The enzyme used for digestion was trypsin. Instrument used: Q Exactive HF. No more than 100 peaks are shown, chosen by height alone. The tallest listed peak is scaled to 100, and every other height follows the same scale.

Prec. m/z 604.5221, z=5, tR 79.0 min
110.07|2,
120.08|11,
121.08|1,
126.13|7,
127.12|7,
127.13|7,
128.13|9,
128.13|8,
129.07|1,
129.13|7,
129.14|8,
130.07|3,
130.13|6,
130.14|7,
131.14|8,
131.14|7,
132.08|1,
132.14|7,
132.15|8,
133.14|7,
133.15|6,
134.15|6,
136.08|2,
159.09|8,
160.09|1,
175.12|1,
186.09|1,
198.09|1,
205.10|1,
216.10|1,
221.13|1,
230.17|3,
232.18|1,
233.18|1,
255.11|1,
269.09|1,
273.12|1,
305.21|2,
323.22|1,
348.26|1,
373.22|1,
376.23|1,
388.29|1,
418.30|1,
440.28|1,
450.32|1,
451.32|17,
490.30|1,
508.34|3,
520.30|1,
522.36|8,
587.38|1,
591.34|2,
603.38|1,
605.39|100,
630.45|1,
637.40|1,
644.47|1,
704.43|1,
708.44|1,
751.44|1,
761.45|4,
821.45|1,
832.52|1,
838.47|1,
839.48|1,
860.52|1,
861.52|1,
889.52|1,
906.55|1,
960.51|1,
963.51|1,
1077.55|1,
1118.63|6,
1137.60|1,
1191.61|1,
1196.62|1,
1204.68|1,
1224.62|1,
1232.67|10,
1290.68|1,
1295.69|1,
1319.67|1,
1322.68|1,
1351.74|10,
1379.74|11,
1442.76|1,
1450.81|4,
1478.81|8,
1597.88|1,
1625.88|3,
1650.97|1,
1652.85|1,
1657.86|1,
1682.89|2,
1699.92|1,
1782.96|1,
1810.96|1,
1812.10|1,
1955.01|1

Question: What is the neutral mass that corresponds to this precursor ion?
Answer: 3017.574 Da [(m/z − 1.00728) × 5].

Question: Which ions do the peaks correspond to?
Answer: 451.32 y1 +K[TMTpro], 522.36 y2 +A, 708.44 y3 +W, 490.30 b2 +[TMTpro]-GQ, 906.55 b5 +IFR, 1118.63 b7 +PD, 1232.67 b8 +N, 1379.74 b9 +F, 1478.81 b10 +V, 1625.88 b11 +F, 1682.89 b12 +G, 1810.96 b13 +Q, 1955.01 b15 +SG, 1191.61 y9-NH3, 1319.67 y10-NH3, 889.52 b5-NH3, 1204.68 a8, 1351.74 a9, 1450.81 a10, 1597.88 a11, 1782.96 a13, 129.07 internal GA, 186.09 internal GQ, 198.09 internal QS-H2O, 205.10 internal FG, 216.10 internal QS, 255.11 internal GQS-H2O, 273.12 internal GQS, 120.08 F immonium, 159.09 W immonium, 305.21 intact tag, 126.13 reporter, 127.12 reporter, 127.13 reporter, 128.13 reporter, 128.13 reporter, 129.13 reporter, 129.14 reporter, 130.13 reporter, 130.14 reporter, 131.14 reporter, 131.14 reporter, 132.14 reporter, 132.15 reporter, 133.14 reporter, 133.15 reporter, 134.15 reporter, 121.08 F immonium M+1, 160.09 W immonium M+1

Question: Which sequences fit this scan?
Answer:
  [TMTpro]-GQIFRPDNFVFGQSGAGNNWAK[TMTpro]: high, 99%